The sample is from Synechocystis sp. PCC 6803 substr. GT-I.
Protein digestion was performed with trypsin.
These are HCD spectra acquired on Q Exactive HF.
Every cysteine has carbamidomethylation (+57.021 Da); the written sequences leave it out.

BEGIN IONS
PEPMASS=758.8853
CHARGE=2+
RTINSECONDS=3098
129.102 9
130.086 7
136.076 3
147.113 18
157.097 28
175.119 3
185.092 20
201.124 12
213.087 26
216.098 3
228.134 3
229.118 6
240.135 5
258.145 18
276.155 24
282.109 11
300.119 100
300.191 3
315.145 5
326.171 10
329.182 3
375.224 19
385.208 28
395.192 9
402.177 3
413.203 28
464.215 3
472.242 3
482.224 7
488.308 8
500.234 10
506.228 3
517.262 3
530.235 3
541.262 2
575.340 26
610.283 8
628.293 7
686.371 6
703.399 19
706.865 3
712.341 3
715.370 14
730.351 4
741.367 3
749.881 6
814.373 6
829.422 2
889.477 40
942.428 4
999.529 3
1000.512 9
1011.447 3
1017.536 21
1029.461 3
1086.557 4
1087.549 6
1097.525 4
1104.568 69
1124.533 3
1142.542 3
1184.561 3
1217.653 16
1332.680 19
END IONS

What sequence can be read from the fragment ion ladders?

A precursor at m/z 758.8853 with charge 2+ means a neutral mass of 1515.756 Da.

Here is the y series, read from the C-terminus and starting from water plus a proton (19.018):
y1 147.113: +128.095 = K
y2 276.155: +129.042 = E
y3 375.224: +99.069 = V
y4 488.308: +113.084 = L/I
y5 575.340: +87.032 = S
y6 703.399: +128.059 = Q
y7 889.477: +186.078 = W
y8 1017.536: +128.059 = Q
y9 1104.568: +87.032 = S
y10 1217.653: +113.085 = L/I
y11 1332.680: +115.027 = D
Mass difference, last y ion to MH+: 184.08 = maybe P + S; order not shown

In the b series, reading runs from the N-terminus and begins at a proton (1.007):
b2 185.092: +184.085 = maybe P + S; order not shown
b3 300.119: +115.027 = D
b4 413.203: +113.084 = L/I
b5 500.234: +87.031 = S
b6 628.293: +128.059 = Q
b7 814.373: +186.080 = W
b8 942.428: +128.055 = Q
b9 1029.461: +87.033 = S
b10 1142.542: +113.081 = L/I
Step from the last b ion to MH+ less water: 356.21 = an open gap

The steps fix [gap 184.085]DLSQWQSLVEK, where a mass stands for residues that they leave open. L is written for L/I.

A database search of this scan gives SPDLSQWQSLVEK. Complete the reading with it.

184.085 Da is SP, whose residues add up to 184.085.
Total: 1515.757 Da calculated, 1515.756 Da from the precursor.

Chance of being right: 99%
What each peak is:
129.102,y1-H2O
130.086,y1-NH3
147.113,y1
157.097,a2
185.092,b2
201.124,int LS
213.087,int PD
216.098,int SQ
229.118,int DL
258.145,y2-H2O
276.155,y2
282.109,b3-H2O
300.119,b3
300.191,int SLV
315.145,int QW
326.171,int PDL
329.182,int LSQ
375.224,y3
385.208,a4
395.192,b4-H2O
402.177,int SQW
413.203,b4
472.242,a5
482.224,b5-H2O
488.308,y4
500.234,b5
530.235,int SQWQ
541.262,int PDLSQ
575.340,y5
610.283,b6-H2O
628.293,b6
686.371,y6-NH3
703.399,y6
715.370,y12(2+)
749.881,p-H2O(2+)
814.373,b7
889.477,y7
942.428,b8
999.529,y8-H2O
1000.512,y8-NH3
1011.447,b9-H2O
1017.536,y8
1029.461,b9
1086.557,y9-H2O
1087.549,y9-NH3
1104.568,y9
1124.533,b10-H2O
1142.542,b10
1217.653,y10
1332.680,y11